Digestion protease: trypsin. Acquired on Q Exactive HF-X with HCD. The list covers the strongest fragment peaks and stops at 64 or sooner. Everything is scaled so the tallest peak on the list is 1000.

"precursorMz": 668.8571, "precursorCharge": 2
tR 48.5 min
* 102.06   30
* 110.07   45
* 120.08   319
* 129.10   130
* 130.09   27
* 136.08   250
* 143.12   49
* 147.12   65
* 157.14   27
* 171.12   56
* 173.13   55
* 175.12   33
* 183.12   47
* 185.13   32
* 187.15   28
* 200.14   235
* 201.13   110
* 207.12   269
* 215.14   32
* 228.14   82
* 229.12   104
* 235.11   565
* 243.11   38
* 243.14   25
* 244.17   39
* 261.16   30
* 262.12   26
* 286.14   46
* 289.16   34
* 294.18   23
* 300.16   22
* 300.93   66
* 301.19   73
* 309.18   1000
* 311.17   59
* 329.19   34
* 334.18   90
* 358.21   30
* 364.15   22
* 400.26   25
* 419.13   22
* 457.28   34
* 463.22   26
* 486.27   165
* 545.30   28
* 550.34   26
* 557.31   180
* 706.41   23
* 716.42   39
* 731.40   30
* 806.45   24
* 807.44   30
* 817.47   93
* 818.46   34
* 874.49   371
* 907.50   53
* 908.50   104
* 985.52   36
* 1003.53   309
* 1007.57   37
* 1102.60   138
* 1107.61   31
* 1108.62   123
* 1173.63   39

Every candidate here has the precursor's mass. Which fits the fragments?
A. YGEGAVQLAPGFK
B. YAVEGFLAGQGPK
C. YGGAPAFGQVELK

Answer: B

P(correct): 0.99
Marked peaks:
102.06 → imm(E)
120.08 → imm(F)
129.10 → y1-H2O
130.09 → y1-NH3
136.08 → imm(Y)
143.12 → internal-AV-CO
147.12 → y1
157.14 → internal-LA-CO
171.12 → internal-AV
185.13 → internal-LA
201.13 → internal-VE-CO
207.12 → a2
229.12 → internal-VE
235.11 → b2
243.11 → internal-GQG
244.17 → y2
261.16 → internal-FL
286.14 → internal-VEG
300.16 → internal-AVE
301.19 → y3
334.18 → b3
463.22 → b4
486.27 → y5
557.31 → y6
817.47 → y8
874.49 → y9
985.52 → y10-H2O
1003.53 → y10
1102.60 → y11
1173.63 → y12